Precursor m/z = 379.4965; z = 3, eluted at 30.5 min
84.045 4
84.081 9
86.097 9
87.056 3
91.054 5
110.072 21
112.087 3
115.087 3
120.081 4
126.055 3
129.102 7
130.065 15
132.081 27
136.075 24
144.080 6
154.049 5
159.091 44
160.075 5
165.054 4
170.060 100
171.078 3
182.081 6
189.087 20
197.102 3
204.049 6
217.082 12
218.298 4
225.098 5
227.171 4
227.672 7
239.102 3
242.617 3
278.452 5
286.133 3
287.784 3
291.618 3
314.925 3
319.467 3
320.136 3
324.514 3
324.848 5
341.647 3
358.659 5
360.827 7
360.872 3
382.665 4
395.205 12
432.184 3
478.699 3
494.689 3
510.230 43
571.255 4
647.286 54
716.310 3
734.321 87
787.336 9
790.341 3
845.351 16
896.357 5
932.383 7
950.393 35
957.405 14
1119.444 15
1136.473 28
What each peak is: 84.045 [Imm-E-H2O], 110.072 [Imm-H], 112.087 [Imm-R-NH3], 136.075 [Imm-Y], 159.091 [Imm-W], 182.081 [y1], 189.087 [SE-CO internal], 197.102 [SH-CO internal], 217.082 [SE internal], 225.098 [SH internal], 239.102 [y2], 358.659 [y6-H2O²⁺], 395.205 [y3], 432.184 [y7²⁺], 510.230 [y4], 647.286 [y5], 716.310 [y6-H2O], 734.321 [y6], 845.351 [y7-H2O], 932.383 [y8-H2O], 950.393 [y8], 1136.473 [prec]
Potential peptides:
#1 WSESHDRGY	firm
Modified residues: none
Theoretical neutral mass: 1135.4683 Da
Share of listed intensity explained: 57%
Bond coverage: 8 of 8
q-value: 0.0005
Organism: Homo sapiens
Measured neutral mass: 1135.468 Da
Stretches of unproven order: none

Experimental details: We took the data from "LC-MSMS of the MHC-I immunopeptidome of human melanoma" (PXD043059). Origin (species): Homo sapiens. Conditions of this sample: extract: MHC class I immunoprecipitated peptides. Digestion protocol: none (no protease). The peptides were measured on orbitrap.